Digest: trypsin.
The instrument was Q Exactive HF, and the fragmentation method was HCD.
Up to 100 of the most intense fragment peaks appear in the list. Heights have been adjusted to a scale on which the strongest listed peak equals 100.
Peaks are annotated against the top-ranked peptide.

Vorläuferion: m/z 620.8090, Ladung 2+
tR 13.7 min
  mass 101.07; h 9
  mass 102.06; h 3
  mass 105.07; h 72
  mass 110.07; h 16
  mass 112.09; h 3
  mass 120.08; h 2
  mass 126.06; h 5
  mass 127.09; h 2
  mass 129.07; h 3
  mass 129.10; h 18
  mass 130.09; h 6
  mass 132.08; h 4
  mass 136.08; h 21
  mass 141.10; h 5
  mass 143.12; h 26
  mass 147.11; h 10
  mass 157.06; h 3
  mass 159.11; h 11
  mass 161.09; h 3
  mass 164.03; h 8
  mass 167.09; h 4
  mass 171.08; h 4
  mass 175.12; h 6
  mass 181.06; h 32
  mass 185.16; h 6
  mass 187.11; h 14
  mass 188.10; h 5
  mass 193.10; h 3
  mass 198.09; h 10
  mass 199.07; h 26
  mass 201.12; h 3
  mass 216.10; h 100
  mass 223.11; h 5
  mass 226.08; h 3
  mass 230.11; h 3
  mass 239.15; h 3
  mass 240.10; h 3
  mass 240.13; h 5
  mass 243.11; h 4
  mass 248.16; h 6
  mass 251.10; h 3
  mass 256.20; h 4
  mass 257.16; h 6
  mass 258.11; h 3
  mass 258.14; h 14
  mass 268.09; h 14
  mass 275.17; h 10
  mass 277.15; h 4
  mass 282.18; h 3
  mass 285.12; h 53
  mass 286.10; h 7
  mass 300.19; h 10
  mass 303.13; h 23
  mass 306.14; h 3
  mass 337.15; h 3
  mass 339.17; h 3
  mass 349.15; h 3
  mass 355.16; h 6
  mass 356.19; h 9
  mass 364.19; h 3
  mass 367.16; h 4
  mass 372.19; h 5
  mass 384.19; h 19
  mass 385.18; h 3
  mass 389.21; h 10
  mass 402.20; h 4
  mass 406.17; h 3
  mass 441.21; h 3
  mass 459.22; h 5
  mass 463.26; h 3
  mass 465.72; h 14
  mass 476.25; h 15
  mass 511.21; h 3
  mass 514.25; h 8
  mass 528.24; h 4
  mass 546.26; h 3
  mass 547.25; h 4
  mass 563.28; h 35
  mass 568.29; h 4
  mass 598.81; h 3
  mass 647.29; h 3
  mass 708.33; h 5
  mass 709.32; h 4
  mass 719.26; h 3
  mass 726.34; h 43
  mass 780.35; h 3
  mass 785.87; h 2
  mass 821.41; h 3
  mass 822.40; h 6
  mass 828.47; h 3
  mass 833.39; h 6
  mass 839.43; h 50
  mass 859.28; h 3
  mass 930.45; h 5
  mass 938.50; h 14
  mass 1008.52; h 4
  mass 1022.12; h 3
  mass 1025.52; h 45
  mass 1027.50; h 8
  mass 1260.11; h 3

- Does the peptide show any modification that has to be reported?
  The answer is no.

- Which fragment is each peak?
  - 147.11: y1 +K
- 275.17: y2 +Q
- 389.21: y3 +N
- 476.25: y4 +S
- 563.28: y5 +S
- 726.34: y6 +Y
- 839.43: y7 +L
- 938.50: y8 +V
- 1025.52: y9 +S
- 216.10: b2 +SQ
- 303.13: b3 +S
- 402.20: b4 +V
- 129.10: y1-H2O
- 130.09: y1-NH3
- 257.16: y2-H2O
- 258.14: y2-NH3
- 372.19: y3-NH3
- 459.22: y4-NH3
- 546.26: y5-NH3
- 708.33: y6-H2O
- 709.32: y6-NH3
- 355.16: y6-NH3++
- 821.41: y7-H2O
- 822.40: y7-NH3
- 568.29: y10-H2O++
- 198.09: b2-H2O
- 199.07: b2-NH3
- 285.12: b3-H2O
- 286.10: b3-NH3
- 384.19: b4-H2O
- 188.10: a2
- 159.11: internal-SV-CO
- 187.11: internal-SV
- 223.11: internal-YS-CO
- 243.11: internal-NQ
- 251.10: internal-YS
- 277.15: internal-LY
- 282.18: internal-SVL-H2O
- 300.19: internal-SVL
- 364.19: internal-LYS
- 463.26: internal-SVLY
- 101.07: immonium Q
- 136.08: immonium Y

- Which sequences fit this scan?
  SQSVLYSSNQK [firm]

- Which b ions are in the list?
  b2, b3 and b4.